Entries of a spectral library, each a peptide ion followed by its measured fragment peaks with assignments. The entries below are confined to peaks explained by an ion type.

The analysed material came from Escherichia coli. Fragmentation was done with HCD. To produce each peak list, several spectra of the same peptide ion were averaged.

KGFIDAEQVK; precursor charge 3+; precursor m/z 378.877
101.072 | 5 imm(Q); 101.108 | 6 a1
102.056 | 8 imm(E); 120.081 | 25 imm(F)
129.103 | 100 y1-H2O; 130.087 | 17 y1-NH3
147.113 | 25 y1; 158.093 | 6 b3-H2O++
186.124 | 6 b2; 246.182 | 14 y2
315.182 | 7 b3-H2O; 316.166 | 5 b3-NH3
329.146 | 8 AEQ internal; 333.193 | 21 b3
356.230 | 10 y3-H2O; 357.214 | 17 y3-NH3
374.241 | 7 y3; 418.282 | 10 a4
446.277 | 20 b4; 485.273 | 13 y4-H2O
503.284 | 14 y4; 561.304 | 13 b5
574.320 | 15 y5; 689.348 | 7 y6
Chance of being right: 0.99

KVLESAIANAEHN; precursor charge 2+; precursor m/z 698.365
101.108 | 18 a1; 110.072 | 100 imm(H)
200.175 | 9 a2; 210.160 | 11 b2-H2O
228.170 | 23 b2; 270.119 | 75 y2
323.244 | 11 b3-H2O; 341.254 | 16 b3
399.162 | 13 y3; 470.200 | 14 y4
470.297 | 10 b4; 584.241 | 20 y5
632.339 | 18 b12++; 655.278 | 41 y6
689.364 | 15 precursor-H2O++; 689.855 | 27 precursor-NH3++
741.453 | 14 b7; 768.362 | 27 y7
839.400 | 20 y8; 926.426 | 44 y9
1037.473 | 9 y10-H2O; 1055.474 | 33 y10
1126.610 | 28 b11; 1151.535 | 11 y11-NH3
1168.558 | 67 y11; 1267.627 | 18 y12
Chance of being right: 0.99